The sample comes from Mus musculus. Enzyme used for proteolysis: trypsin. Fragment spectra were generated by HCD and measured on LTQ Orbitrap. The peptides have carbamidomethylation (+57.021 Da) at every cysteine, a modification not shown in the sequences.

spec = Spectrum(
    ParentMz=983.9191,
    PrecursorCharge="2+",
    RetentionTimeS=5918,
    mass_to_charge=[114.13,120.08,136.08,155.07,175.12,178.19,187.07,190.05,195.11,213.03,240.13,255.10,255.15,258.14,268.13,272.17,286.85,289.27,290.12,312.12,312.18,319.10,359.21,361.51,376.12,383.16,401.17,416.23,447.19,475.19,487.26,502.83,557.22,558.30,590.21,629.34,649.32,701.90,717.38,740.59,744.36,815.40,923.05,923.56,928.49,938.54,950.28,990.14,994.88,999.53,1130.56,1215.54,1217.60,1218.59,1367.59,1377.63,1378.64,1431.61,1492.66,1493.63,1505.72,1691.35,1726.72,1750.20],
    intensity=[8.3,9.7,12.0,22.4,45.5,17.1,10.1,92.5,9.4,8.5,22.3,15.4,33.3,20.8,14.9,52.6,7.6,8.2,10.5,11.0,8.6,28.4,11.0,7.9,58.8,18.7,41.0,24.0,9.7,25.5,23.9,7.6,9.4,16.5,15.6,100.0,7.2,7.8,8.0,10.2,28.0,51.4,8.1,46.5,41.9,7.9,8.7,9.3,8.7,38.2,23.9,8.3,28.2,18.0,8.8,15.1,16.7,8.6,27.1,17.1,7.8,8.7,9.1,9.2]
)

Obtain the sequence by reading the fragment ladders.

At charge 2+, a precursor m/z of 983.9191 gives a neutral mass of 1965.824 Da.

Reading from the C-terminal end, the y series starts at water plus a proton (19.018):
y1 175.12: +156.10 = R
y2 272.17: +97.05 = P
y3 359.21: +87.04 = S
y4 416.23: +57.02 = G
y5 487.26: +71.03 = A
y6 558.30: +71.04 = A
y7 629.34: +71.04 = A
y8 744.36: +115.02 = D
y9 815.40: +71.04 = A
y10 928.49: +113.09 = L/I
y11 999.53: +71.04 = A
y12 1130.56: +131.03 = M
y13 1217.60: +87.04 = S
y14 1377.63: +160.03 = C(+57.02)
y15 1492.66: +115.03 = D
Step from the last y ion to MH+: 474.17 = a gap, left open

Series: b; read from: N-terminus; start: a proton (1.007):
b1 190.05: +189.04 = M(+15.99) with the terminal +42.01
b2 319.10: +129.05 = E
b3 376.12: +57.02 = G
b4 475.19: +99.07 = V
b5 590.21: +115.02 = D

Match = [Acetyl]-M[Oxidation]EGVDCSMALADAAAGSPR, mass (calc.) = 1965.823 Da. Caveat: nothing in these steps tells L from I.

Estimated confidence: very strong
Labelled peaks: 175.12 [y1], 272.17 [y2], 359.21 [y3], 416.23 [y4], 487.26 [y5], 558.30 [y6], 629.34 [y7], 744.36 [y8], 815.40 [y9], 928.49 [y10], 999.53 [y11], 1130.56 [y12], 1217.60 [y13], 1377.63 [y14], 1492.66 [y15], 190.05 [b1], 319.10 [b2], 376.12 [b3], 475.19 [b4], 590.21 [b5], 255.15 [y2-17], 255.10 [b2-64], 312.12 [b3-64], 447.19 [a4], 187.07 [internal-EG], 290.12 [internal-SMA], 401.17 [internal-EGVD], 1378.64 [y14+i]